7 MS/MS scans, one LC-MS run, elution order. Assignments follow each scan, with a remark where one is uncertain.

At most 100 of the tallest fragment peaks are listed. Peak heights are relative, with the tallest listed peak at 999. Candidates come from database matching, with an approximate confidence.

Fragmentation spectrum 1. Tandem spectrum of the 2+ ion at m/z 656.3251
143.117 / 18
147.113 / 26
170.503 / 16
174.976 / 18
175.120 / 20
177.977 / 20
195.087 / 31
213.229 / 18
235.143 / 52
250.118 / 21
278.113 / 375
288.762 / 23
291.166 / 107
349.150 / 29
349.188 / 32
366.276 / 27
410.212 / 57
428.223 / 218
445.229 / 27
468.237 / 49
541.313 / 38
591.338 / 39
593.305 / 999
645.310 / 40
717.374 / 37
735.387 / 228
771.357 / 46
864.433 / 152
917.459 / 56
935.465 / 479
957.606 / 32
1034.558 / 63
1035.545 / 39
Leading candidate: GGYVAEGHIHGSK
Confidence: 99%
Lower-ranked matches: -
Peak identities:
- 147.113: y1
- 195.087: internal GH
- 250.118: a3
- 278.113: b3
- 291.166: y3
- 410.212: y4-H2O
- 428.223: y4
- 445.229: internal GHIH
- 468.237: y9²⁺
- 541.313: y5
- 717.374: y7-H2O
- 735.387: y7
- 864.433: y8
- 917.459: y9-H2O
- 935.465: y9

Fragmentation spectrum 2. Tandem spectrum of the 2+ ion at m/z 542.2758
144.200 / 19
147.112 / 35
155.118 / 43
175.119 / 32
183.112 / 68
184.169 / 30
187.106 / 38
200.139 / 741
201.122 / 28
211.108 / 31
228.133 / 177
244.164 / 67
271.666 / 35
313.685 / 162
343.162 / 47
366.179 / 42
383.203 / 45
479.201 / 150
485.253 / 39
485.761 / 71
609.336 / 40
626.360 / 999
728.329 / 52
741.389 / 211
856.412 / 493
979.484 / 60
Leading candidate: NLDDPERPK
Confidence: 99%
Lower-ranked matches: -
Peak identities:
- 147.112: y1
- 200.139: a2
- 211.108: b2-NH3
- 228.133: b2
- 244.164: y2
- 313.685: y5²⁺
- 343.162: b3
- 383.203: internal PER
- 485.253: y8²⁺
- 609.336: y5-NH3
- 626.360: y5
- 741.389: y6
- 856.412: y7

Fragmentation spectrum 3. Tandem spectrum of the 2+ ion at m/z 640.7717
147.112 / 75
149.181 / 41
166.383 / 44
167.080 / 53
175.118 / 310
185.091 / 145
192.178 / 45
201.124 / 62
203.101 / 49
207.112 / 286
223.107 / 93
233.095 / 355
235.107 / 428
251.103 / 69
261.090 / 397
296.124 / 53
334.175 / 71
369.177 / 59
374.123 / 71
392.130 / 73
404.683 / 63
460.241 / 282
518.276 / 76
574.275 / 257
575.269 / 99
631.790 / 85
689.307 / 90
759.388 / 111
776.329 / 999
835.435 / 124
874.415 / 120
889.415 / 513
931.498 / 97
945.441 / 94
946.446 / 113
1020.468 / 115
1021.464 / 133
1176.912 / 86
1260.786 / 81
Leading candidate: EMMISDFHDR
Confidence: 99%
Lower-ranked matches: -
Peak identities:
- 175.118: y1
- 201.124: internal IS
- 233.095: a2
- 261.090: b2
- 374.123: b3-H2O
- 392.130: b3
- 574.275: y4
- 689.307: y5
- 776.329: y6
- 889.415: y7
- 1020.468: y8
- 1021.464: y8 isotope

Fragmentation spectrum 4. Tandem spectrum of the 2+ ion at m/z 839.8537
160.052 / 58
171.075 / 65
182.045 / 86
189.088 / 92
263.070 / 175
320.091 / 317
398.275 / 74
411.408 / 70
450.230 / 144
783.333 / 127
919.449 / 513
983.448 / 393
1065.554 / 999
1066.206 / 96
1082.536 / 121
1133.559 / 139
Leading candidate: DM[Oxidation]GYNVSLM[Oxidation]ADSTSR
Confidence: 90%
Lower-ranked matches: -
Peak identities:
- 263.070: b2
- 320.091: b3
- 450.230: y4
- 783.333: y7
- 919.449: y9-CH4SO
- 983.448: y9

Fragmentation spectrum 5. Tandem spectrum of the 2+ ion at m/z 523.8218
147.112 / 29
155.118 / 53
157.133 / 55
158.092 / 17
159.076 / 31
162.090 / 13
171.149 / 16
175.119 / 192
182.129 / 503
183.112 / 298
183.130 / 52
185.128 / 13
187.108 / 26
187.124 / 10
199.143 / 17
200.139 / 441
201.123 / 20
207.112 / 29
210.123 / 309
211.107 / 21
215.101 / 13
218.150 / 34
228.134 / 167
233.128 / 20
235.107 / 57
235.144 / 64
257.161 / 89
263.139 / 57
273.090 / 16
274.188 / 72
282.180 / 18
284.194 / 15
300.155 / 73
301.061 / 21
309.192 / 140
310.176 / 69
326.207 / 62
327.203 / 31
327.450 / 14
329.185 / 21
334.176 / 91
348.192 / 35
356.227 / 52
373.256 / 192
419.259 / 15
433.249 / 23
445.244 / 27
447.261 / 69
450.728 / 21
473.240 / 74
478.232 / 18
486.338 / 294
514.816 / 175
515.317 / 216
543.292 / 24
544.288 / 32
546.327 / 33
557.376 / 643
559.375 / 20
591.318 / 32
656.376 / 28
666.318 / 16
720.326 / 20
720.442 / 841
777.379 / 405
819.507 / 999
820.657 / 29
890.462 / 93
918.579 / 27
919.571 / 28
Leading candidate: QVVYAIVVR
Confidence: 40%
Lower-ranked matches: QVVYAVIVR (confidence 35%)
These differ by one swap of neighbours.
Peak identities (first sequence):
- 157.133: internal AI-CO
- 158.092: y1-NH3
- 171.149: internal VV-CO
- 175.119: y1
- 185.128: internal AI
- 199.143: internal VV
- 200.139: a2
- 207.112: internal YA-CO
- 210.123: b2-H2O
- 211.107: b2-NH3
- 228.134: b2
- 235.107: internal YA
- 235.144: internal VY-CO
- 257.161: y2-NH3
- 263.139: internal VY
- 274.188: y2
- 284.194: internal AIV
- 309.192: b3-H2O
- 310.176: b3-NH3
- 327.203: b3
- 334.176: internal VYA
- 348.192: internal YAI
- 356.227: y3-NH3
- 373.256: y3
- 447.261: internal VYAI
- 473.240: b4-NH3
- 486.338: y4
- 514.816: prec-H2O²⁺
- 515.317: prec-H2O²⁺ isotope
- 543.292: b5-H2O
- 557.376: y5
- 656.376: b6-H2O
- 720.442: y6
- 819.507: y7
- 918.579: y8

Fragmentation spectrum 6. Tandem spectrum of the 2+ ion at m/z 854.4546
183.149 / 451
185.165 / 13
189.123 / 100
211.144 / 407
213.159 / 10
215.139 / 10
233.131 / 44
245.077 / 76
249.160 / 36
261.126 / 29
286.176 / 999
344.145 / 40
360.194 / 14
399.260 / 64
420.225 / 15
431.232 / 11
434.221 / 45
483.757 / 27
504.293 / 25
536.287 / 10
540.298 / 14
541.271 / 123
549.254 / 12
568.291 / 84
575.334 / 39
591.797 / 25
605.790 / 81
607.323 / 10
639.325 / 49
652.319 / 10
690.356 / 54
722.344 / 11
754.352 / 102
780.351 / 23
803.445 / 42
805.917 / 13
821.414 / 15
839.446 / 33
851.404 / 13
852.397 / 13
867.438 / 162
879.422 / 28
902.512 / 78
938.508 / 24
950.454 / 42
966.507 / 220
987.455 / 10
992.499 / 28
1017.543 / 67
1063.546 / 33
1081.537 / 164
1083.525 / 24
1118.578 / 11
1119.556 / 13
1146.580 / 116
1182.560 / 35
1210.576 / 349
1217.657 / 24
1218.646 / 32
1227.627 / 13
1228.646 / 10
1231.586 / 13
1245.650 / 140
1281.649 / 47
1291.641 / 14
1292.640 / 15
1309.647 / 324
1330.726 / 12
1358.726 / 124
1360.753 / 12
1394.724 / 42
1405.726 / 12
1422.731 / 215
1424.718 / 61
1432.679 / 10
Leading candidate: M[Oxidation]IVAHADLVDEVIPLG
Confidence: 99%
Lower-ranked matches: -
Peak identities:
- 183.149: internal IP-CO
- 185.165: internal IV-CO
- 189.123: y2
- 211.144: internal IP
- 213.159: internal IV
- 233.131: a2
- 245.077: internal DE
- 261.126: b2
- 286.176: y3
- 344.145: internal VDE
- 360.194: b3
- 399.260: y4
- 431.232: b4
- 434.221: b8²⁺
- 483.757: b9²⁺
- 504.293: b5-CH4SO
- 540.298: a5
- 541.271: b10²⁺
- 568.291: b5
- 575.334: b6-CH4SO
- 605.790: b11²⁺
- 639.325: b6
- 690.356: b7-CH4SO
- 754.352: b7
- 803.445: b8-CH4SO
- 839.446: a8
- 867.438: b8
- 902.512: b9-CH4SO
- 938.508: a9
- 966.507: b9
- 1081.537: b10
- 1146.580: b11-CH4SO
- 1210.576: b11
- 1245.650: b12-CH4SO
- 1281.649: a12
- 1291.641: b12-H2O
- 1292.640: b12-H2O isotope
- 1309.647: b12
- 1358.726: b13-CH4SO
- 1422.731: b13

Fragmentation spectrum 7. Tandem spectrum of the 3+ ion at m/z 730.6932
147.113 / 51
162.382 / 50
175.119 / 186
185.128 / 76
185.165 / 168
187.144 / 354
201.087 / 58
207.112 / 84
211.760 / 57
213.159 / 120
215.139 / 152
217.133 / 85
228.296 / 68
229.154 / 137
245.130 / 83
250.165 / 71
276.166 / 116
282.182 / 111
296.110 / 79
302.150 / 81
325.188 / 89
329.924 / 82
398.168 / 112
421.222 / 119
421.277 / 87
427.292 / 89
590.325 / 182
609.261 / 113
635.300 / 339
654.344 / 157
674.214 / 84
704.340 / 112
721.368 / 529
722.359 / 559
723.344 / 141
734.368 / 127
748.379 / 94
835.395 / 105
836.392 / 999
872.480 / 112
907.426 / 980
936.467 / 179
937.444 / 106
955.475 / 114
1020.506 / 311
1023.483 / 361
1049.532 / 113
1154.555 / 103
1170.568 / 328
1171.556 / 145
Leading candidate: GPNEPGGIPFGFLADMVQSTR
Confidence: 99%
Lower-ranked matches: -
Peak identities:
- 175.119: y1
- 185.128: internal LA
- 217.133: internal PF-CO
- 245.130: internal PF
- 276.166: y2
- 302.150: internal PFG
- 325.188: internal PGGI
- 398.168: b4
- 590.325: y5
- 609.261: b7
- 704.340: b8-H2O
- 721.368: y6
- 836.392: y7
- 907.426: y8
- 1020.506: y9
- 1023.483: b11
- 1170.568: b12

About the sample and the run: The study asks what drives the large variation in nucleoid-associated protein (NAP) abundance across archaea, combining phylogenomics with quantitative proteomics. This deposit holds whole-cell extract proteomes of Methanomassiliicoccus luminyensis, used to measure relative NAP investment as a fraction of total protein. Enzymatic digestion was performed using trypsin. Fragment spectra were generated by HCD and measured on Q Exactive.